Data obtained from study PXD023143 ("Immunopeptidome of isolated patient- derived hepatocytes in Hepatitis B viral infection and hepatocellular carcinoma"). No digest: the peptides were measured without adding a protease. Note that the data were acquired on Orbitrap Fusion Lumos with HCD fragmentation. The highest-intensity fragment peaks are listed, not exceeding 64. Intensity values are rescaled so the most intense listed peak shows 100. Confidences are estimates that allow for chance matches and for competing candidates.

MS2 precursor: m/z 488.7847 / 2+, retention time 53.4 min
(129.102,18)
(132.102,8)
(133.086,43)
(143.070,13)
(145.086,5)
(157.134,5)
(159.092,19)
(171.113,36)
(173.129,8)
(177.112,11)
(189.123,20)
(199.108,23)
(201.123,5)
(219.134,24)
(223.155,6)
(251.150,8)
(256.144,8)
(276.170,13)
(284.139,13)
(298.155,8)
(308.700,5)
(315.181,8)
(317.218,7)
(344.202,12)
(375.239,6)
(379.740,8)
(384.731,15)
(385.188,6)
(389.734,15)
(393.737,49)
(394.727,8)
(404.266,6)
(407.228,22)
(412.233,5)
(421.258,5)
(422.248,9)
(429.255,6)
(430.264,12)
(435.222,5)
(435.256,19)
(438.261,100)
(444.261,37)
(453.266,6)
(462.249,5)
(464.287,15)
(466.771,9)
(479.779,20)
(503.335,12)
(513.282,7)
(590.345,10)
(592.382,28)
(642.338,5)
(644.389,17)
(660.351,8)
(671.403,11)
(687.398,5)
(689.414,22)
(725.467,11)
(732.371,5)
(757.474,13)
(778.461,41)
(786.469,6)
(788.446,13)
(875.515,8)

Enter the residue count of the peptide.
The peptide has 8 residues.

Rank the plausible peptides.
TPWKFKVA - high, 99%

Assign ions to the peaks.
159.092 immonium W; 171.113 a2; 189.123 y2; 199.108 b2; 256.144 internal PW-CO; 276.170 internal KF; 284.139 internal PW; 315.181 internal WK; 317.218 y3; 375.239 internal FKV; 385.188 b3; 389.734 y6++; 394.727 b6++; 404.266 internal KFK; 412.233 internal PWK; 435.256 b7-H2O++; 438.261 y7++; 444.261 b7++; 462.249 internal WKF; 464.287 y4; 479.779 parent-H2O++; 503.335 internal KFKV; 513.282 b4; 590.345 internal WKFK; 592.382 y5; 642.338 b5-H2O; 660.351 b5; 687.398 internal PWKFK; 778.461 y6; 786.469 internal PWKFKV; 788.446 b6; 875.515 y7

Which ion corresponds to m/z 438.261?
The signal at m/z 438.261 corresponds to y7++, namely the last 7 residues (PWKFKVA), charge 2+.

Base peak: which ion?
Peak m/z 438.261 -> y7++: the last 7 residues (PWKFKVA), charge 2+.

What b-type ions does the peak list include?
b2, b3, b4, b5, b6 and b7.

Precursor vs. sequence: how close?
The calculated m/z comes out at 488.7844, for an error of +0.7 ppm.